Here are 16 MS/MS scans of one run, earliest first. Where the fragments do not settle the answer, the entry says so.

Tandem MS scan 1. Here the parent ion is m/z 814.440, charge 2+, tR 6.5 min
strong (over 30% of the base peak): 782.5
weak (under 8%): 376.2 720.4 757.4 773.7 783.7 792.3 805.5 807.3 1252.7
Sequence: [+229.1629]-M[+15.9949]SQTQSGSTVK[+229.1629]
Assignment confidence: fairly confident, 90%
Modifications: a TMT 6/10/11-plex tag on the N-terminus, oxidation on M1 and a TMT 6/10/11-plex tag on K11
Protein: Protease 1 (P15636)
Protein positions: 301-311
Precursor neutral mass: 1626.865 Da
Stretches of unproven order: M1-S6, G7-V10
Peak assignments: [(376.2, "y1"), (720.4, "y5"), (1252.7, "b10"), (805.5, "parent-H2O++")]

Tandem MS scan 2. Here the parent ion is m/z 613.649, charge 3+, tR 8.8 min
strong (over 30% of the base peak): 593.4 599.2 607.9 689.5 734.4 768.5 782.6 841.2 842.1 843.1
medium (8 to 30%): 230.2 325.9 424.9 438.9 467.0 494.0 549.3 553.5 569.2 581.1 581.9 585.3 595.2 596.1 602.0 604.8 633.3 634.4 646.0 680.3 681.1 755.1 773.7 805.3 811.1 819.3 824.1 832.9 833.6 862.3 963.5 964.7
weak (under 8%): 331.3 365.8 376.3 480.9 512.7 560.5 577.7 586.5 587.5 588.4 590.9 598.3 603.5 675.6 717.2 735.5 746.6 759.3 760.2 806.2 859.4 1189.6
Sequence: [+229.1629]-TYRPETQGQSWTR
Assignment confidence: confident, 99%
Modifications: a TMT 6/10/11-plex tag on the N-terminus
Protein: USP6 N-terminal-like protein (USP6NL, Q92738)
Protein positions: 742-754
Precursor neutral mass: 1837.925 Da
Stretches of unproven order: Y2-R3, P4-E5
Peak assignments: [(549.3, "y4"), (734.4, "y6"), (862.3, "y7"), (963.5, "y8"), (1189.6, "y10"), (595.2, "y10++"), (755.1, "y12++"), (331.3, "b1"), (325.9, "b3++"), (438.9, "b5++"), (553.5, "b7++"), (581.9, "b8++"), (646.0, "b9++"), (689.5, "b10++"), (782.6, "b11++"), (832.9, "b12++"), (633.3, "b3-NH3"), (859.4, "b5-NH3"), (824.1, "b12-H2O++"), (607.9, "parent-H2O+++"), (634.4, "b3-NH3 isotope"), (735.5, "y6 isotope"), (964.7, "y8 isotope")]

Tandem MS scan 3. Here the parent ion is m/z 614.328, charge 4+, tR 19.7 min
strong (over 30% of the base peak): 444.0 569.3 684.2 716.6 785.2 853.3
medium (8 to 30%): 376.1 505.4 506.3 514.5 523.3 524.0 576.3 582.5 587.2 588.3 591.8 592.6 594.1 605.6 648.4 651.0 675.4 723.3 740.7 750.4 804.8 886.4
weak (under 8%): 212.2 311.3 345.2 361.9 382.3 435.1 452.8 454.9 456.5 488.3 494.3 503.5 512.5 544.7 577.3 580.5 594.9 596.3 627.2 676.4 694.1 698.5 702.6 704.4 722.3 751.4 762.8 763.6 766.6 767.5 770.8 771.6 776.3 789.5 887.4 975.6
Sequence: no confident match
Precursor neutral mass: 2453.283 Da

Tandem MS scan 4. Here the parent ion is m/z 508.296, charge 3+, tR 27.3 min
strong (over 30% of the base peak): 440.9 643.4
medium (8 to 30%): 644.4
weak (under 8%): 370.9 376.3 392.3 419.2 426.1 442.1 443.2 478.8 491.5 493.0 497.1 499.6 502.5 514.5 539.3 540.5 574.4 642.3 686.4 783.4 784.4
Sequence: [+229.1629]-AAAAEPPFYK[+229.1629]
Assignment confidence: confident, 99%
Modifications: a TMT 6/10/11-plex tag on the N-terminus and a TMT 6/10/11-plex tag on K10
Protein: Insulin receptor substrate 4 (IRS4, O14654)
Protein positions: 223-232
Precursor neutral mass: 1521.866 Da
Stretches of unproven order: A1-E5, P7-F8
Peak assignments: [(376.3, "y1"), (539.3, "y2"), (783.4, "y4"), (392.3, "y4++"), (440.9, "y5++"), (643.4, "b5"), (370.9, "b6++"), (493.0, "b8++"), (574.4, "b9++"), (502.5, "parent-H2O+++"), (540.5, "y2 isotope"), (644.4, "b5 isotope"), (784.4, "y4 isotope")]

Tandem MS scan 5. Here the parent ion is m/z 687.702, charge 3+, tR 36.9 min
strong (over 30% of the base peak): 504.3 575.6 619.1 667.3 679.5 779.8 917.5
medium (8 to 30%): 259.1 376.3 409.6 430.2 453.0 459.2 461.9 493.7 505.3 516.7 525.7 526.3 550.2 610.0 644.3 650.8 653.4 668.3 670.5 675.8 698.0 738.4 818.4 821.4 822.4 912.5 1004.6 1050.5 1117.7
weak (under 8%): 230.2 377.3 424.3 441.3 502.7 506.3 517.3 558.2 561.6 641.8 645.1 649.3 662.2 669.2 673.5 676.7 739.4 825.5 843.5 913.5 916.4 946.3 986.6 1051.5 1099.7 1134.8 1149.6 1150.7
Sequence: [+229.1629]-TFEDVTQVSSAYQK[+229.1629]
Assignment confidence: confident, 99%
Modifications: a TMT 6/10/11-plex tag on the N-terminus and a TMT 6/10/11-plex tag on K14
Protein: Src substrate cortactin (CTTN, Q14247)
Protein positions: 323-336
Precursor neutral mass: 2060.084 Da
Stretches of unproven order: T1-D4
Peak assignments: [(376.3, "y1"), (504.3, "y2"), (667.3, "y3"), (738.4, "y4"), (825.5, "y5"), (912.5, "y6"), (670.5, "y10++"), (821.4, "b5"), (461.9, "b6++"), (1050.5, "b7"), (525.7, "b7++"), (1149.6, "b8"), (575.6, "b8++"), (619.1, "b9++"), (698.0, "b11++"), (779.8, "b12++"), (843.5, "b13++"), (649.3, "y3-H2O"), (516.7, "b7-H2O++"), (610.0, "b9-H2O++"), (653.4, "b10-H2O++"), (377.3, "y1 isotope"), (505.3, "y2 isotope"), (668.3, "y3 isotope"), (739.4, "y4 isotope"), (822.4, "b5 isotope"), (913.5, "y6 isotope"), (1051.5, "b7 isotope")]

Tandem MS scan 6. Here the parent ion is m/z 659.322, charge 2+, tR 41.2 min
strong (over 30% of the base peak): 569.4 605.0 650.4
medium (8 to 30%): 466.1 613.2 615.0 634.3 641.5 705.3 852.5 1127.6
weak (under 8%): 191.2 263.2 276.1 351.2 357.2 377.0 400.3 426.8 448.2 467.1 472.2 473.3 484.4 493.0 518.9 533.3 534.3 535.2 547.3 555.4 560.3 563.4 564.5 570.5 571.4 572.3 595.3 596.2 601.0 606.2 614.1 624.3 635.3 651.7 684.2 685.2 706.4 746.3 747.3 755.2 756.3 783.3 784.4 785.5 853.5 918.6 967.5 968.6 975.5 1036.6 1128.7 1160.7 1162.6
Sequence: [+229.1629]-GLYAAFDC[+57.0215]TA
Assignment confidence: confident, 99%
Modifications: a TMT 6/10/11-plex tag on the N-terminus and carbamidomethylation on C8
Protein: Pyruvate carboxylase, mitochondrial (PC, P11498)
Protein positions: 843-852
Precursor neutral mass: 1316.629 Da
Stretches of unproven order: G1-Y3, T9-A10
Peak assignments: [(351.2, "y3"), (466.1, "y4"), (613.2, "y5"), (684.2, "y6"), (755.2, "y7"), (563.4, "b3"), (634.3, "b4"), (705.3, "b5"), (852.5, "b6"), (967.5, "b7"), (1127.6, "b8"), (448.2, "y4-H2O"), (595.3, "y5-H2O"), (650.4, "parent-H2O++"), (467.1, "y4 isotope"), (596.2, "y5-H2O isotope"), (614.1, "y5 isotope"), (635.3, "b4 isotope"), (685.2, "y6 isotope"), (706.4, "b5 isotope"), (756.3, "y7 isotope"), (853.5, "b6 isotope"), (968.6, "b7 isotope"), (1128.7, "b8 isotope")]

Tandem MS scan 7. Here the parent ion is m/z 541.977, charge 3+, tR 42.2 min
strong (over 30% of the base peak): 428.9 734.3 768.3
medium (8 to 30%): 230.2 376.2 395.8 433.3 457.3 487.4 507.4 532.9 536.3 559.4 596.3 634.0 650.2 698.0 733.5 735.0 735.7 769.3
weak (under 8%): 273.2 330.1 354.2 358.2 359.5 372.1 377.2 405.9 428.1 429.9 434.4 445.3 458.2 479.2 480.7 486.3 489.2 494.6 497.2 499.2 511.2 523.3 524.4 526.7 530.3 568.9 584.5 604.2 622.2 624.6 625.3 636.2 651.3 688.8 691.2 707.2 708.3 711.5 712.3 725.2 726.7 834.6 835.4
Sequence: [+229.1629]-QVPVDVVEMK[+229.1629] with a sodium ion in place of a proton (+21.982 Da); the site is not settled
Assignment confidence: fairly confident, 90%
Protein: Eukaryotic translation initiation factor 3 subunit B (EIF3B, P55884)
Protein positions: 553-562
Precursor neutral mass: 1622.909 Da
Peak assignments: [(376.2, "y1"), (507.4, "y2"), (834.6, "y5"), (634.0, "y9++"), (457.3, "b2"), (395.8, "b5++"), (559.4, "b8++"), (377.2, "y1 isotope"), (458.2, "b2 isotope")]

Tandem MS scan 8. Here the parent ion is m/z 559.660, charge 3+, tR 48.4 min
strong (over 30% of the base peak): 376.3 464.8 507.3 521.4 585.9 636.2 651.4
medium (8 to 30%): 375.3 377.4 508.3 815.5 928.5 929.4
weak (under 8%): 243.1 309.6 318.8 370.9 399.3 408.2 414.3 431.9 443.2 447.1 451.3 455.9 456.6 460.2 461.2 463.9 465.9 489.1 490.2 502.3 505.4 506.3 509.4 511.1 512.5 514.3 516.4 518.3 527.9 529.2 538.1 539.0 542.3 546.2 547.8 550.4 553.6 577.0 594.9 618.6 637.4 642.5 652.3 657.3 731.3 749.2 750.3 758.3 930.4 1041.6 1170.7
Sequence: [+229.1629]-ALDQTGLLEMK[+229.1629]
Assignment confidence: confident, 99%
Modifications: a TMT 6/10/11-plex tag on the N-terminus and a TMT 6/10/11-plex tag on K11
Precursor neutral mass: 1675.958 Da
Stretches of unproven order: A1-L2
Peak assignments: [(376.3, "y1"), (507.3, "y2"), (636.2, "y3"), (749.2, "y4"), (375.3, "y4++"), (431.9, "y5++"), (460.2, "y6++"), (414.3, "b2"), (529.2, "b3"), (657.3, "b4"), (758.3, "b5"), (815.5, "b6"), (408.2, "b6++"), (928.5, "b7"), (464.8, "b7++"), (1041.6, "b8"), (521.4, "b8++"), (1170.7, "b9"), (585.9, "b9++"), (651.4, "b10++"), (490.2, "y2-NH3"), (399.3, "b6-H2O++"), (642.5, "b10-H2O++"), (377.4, "y1 isotope"), (508.3, "y2 isotope"), (637.4, "y3 isotope"), (750.3, "y4 isotope"), (929.4, "b7 isotope")]

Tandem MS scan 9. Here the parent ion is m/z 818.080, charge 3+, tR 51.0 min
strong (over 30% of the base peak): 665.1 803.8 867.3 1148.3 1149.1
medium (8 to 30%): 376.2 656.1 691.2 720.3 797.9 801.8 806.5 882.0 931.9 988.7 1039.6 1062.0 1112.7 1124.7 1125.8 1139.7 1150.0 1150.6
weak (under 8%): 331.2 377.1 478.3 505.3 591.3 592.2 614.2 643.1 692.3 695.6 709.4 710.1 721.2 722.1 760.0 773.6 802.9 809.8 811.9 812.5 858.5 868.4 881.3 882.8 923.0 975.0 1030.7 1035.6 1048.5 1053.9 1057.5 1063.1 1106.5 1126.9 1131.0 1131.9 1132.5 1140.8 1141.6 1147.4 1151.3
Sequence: none found
Precursor neutral mass: 2451.218 Da

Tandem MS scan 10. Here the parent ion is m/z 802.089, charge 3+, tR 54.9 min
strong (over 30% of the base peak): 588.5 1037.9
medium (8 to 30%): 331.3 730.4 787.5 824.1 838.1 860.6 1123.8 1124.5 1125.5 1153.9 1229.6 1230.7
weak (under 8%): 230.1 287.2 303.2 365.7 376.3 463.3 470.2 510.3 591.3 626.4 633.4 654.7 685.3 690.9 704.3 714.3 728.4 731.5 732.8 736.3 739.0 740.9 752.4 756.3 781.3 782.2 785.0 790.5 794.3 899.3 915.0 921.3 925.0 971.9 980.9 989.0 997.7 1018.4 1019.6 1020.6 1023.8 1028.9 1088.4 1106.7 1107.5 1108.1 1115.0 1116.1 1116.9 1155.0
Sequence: no confident match
Precursor neutral mass: 2403.245 Da

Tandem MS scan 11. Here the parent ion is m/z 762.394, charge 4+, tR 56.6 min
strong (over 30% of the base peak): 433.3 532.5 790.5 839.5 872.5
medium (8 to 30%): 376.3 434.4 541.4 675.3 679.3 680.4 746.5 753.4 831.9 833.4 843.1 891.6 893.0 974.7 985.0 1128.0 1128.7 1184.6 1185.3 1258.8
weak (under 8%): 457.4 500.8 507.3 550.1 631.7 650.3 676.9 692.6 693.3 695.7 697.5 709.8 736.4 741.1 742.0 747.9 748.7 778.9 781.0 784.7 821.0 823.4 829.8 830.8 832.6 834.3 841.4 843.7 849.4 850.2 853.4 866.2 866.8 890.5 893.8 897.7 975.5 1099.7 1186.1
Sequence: [+229.1629]-YGGPPPDSVYSGQQPSVGTEIFVGK[+229.1629] with a sodium ion in place of a proton (+21.982 Da) (unlocalised)
Assignment confidence: tentative, 40%
Precursor neutral mass: 3045.547 Da
Peak assignments: [(376.3, "y1"), (433.3, "y2"), (532.5, "y3"), (679.3, "y4"), (821.0, "y13++"), (849.4, "y14++"), (893.0, "y15++"), (974.7, "y16++"), (507.3, "b3"), (1099.7, "b9"), (831.9, "b14++"), (1128.0, "b20++"), (1184.6, "b21++"), (434.4, "y2 isotope")]

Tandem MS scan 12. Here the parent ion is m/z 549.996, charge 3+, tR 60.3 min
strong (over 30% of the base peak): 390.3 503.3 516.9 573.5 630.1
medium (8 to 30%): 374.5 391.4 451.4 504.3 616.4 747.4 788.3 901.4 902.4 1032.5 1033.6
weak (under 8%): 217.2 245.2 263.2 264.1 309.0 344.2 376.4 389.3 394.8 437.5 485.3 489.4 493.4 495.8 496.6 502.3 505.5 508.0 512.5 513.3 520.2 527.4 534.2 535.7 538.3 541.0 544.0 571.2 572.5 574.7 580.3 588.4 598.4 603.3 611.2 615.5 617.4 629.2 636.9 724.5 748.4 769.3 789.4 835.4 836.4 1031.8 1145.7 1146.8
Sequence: [+229.1629]-SRC[+57.0215]RLEIQK[+229.1629]
Assignment confidence: leaning, 80%
Precursor neutral mass: 1646.966 Da
Peak assignments: [(616.4, "b3-NH3")]

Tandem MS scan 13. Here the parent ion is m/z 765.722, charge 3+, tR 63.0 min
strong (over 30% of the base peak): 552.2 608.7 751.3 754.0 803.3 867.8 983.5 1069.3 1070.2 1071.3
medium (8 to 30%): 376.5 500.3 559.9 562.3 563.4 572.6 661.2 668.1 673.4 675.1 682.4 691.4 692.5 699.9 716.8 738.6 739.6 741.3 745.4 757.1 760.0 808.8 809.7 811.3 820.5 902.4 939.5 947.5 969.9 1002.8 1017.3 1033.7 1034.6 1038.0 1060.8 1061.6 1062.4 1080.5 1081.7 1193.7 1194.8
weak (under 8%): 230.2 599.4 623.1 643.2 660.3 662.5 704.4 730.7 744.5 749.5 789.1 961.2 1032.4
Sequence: [+229.1629]-TSSGLGGSTTDFLEEWK[+229.1629] with a sodium ion in place of a proton (+21.982 Da) (unlocalised)
Assignment confidence: fairly confident, 90%
Protein: PRKC apoptosis WT1 regulator protein (PAWR, Q96IZ0)
Protein positions: 8-24
Precursor neutral mass: 2294.144 Da
Peak assignments: [(691.4, "y3"), (820.5, "y4"), (1080.5, "y6"), (660.3, "y8++"), (754.0, "y10++"), (811.3, "y12++"), (939.5, "y15++"), (983.5, "y16++"), (608.7, "b11++"), (738.6, "b13++"), (803.3, "b14++"), (599.4, "b11-H2O++"), (704.4, "a6"), (562.3, "b4 or y2"), (867.8, "y13++ or b15++"), (760.0, "parent-H2O+++"), (692.5, "y3 isotope")]

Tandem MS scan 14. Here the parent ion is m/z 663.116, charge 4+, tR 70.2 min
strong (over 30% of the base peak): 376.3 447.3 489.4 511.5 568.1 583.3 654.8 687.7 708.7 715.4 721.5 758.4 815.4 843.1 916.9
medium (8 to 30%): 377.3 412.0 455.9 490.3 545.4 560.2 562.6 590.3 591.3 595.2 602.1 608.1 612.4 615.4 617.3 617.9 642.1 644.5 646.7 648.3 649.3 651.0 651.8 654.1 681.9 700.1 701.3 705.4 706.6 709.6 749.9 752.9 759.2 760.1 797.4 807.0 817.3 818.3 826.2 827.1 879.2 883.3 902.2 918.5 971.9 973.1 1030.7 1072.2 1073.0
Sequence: [+229.1629]-LHDINAQLVEDQGFLDTLK[+229.1629] with a sodium ion in place of a proton (+21.982 Da); the site is not settled
Assignment confidence: fairly confident, 90%
Protein: AP-1 complex subunit beta-1 (AP1B1, Q10567)
Protein positions: 148-166
Precursor neutral mass: 2648.435 Da
Peak assignments: [(376.3, "y1"), (489.4, "y2"), (590.3, "y3"), (705.4, "y4"), (644.5, "y9++"), (758.4, "y11++"), (879.2, "y13++"), (971.9, "y15++"), (595.2, "b3"), (412.0, "b5++"), (447.3, "b6++"), (511.5, "b7++"), (568.1, "b8++"), (681.9, "b10++"), (843.1, "b13++"), (916.9, "b14++"), (973.1, "b15++"), (1030.7, "b16++"), (708.7, "y10++ or b4"), (377.3, "y1 isotope"), (490.3, "y2 isotope"), (591.3, "y3 isotope"), (706.6, "y4 isotope")]

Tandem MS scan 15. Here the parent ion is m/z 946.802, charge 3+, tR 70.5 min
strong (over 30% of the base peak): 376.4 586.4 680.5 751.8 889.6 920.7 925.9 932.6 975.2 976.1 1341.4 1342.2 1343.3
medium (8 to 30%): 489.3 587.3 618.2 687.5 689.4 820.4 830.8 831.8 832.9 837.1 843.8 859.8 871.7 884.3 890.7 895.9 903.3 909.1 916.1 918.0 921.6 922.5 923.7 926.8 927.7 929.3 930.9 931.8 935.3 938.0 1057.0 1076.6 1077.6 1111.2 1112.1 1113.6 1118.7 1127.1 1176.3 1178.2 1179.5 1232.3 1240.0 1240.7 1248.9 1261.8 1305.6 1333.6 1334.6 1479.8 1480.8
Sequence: [+229.1629]-MQEAMTQEVSDVFSDTTTPIK[+229.1629] + a sodium ion in place of a proton (+21.982 Da) (site open)
Assignment confidence: fairly confident, 90%
Protein: Vinculin (VCL, P18206)
Protein positions: 587-607
Precursor neutral mass: 2837.384 Da
Peak assignments: [(376.4, "y1"), (586.4, "y3"), (687.5, "y4"), (889.6, "y6"), (1113.6, "y8"), (680.5, "y10++"), (1111.2, "y18++"), (1240.0, "y20++"), (489.3, "b2"), (689.4, "b4"), (820.4, "b5"), (1479.8, "b11"), (975.2, "b15++"), (1076.6, "b17++"), (1127.1, "b18++"), (1232.3, "b20++"), (890.7, "y6 isotope"), (1480.8, "b11 isotope")]

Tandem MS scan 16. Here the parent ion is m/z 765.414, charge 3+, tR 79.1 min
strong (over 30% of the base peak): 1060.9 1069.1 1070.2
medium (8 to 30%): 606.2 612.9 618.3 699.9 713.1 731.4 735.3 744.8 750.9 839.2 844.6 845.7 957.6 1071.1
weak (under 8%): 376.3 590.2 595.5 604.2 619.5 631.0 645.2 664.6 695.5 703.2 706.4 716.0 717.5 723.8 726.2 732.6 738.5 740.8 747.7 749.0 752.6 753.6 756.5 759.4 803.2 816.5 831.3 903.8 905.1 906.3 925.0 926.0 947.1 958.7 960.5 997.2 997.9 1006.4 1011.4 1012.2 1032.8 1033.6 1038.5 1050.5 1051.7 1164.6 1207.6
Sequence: none found
Precursor neutral mass: 2293.220 Da

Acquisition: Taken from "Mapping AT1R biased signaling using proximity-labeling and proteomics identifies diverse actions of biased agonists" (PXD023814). The sample is from Homo sapiens. The sample: material: cells (streptavidin-enriched proximity-labeled proteins); genotype: doxycycline-inducible AT1R-APEX overexpression; extract: biotin-streptavidin enrichment; method: TMT multiplexed labeling, Orbitrap. Proteolysis was carried out with trypsin. Precursors were fragmented using CID. Low-resolution MS/MS; allow 0.5 m/z on fragment masses.